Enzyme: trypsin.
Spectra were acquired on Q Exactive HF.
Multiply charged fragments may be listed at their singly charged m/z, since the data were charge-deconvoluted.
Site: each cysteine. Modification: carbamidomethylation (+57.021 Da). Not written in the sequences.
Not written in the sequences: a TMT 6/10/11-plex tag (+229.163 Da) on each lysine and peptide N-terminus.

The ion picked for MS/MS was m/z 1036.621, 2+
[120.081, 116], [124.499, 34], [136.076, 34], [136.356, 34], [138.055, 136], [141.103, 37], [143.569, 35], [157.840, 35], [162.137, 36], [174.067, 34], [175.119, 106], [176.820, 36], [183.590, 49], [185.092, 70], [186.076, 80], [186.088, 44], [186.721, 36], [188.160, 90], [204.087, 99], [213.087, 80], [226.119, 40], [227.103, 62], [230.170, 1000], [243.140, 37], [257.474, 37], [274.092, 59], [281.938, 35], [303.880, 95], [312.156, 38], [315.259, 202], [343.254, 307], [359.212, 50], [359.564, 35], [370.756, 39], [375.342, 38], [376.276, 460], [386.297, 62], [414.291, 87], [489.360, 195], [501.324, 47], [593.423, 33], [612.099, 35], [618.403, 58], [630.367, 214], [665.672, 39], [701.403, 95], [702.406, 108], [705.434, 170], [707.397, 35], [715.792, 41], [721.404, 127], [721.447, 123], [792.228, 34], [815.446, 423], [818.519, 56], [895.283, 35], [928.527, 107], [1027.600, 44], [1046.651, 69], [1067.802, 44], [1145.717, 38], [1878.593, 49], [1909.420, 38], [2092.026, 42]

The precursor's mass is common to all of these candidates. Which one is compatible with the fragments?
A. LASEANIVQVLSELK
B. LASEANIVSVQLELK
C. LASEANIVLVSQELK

A fits best.

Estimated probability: 0.99
Ions assigned:
230.170 → tag ion
376.276 → y1
815.446 → b6
343.254 → b1
630.367 → b4
315.259 → a1
489.360 → y2
705.434 → y4
928.527 → b7
701.403 → b5
414.291 → b2
386.297 → a2
618.403 → y3
818.519 → y5
501.324 → b3
186.088 → internal AN
1027.600 → b8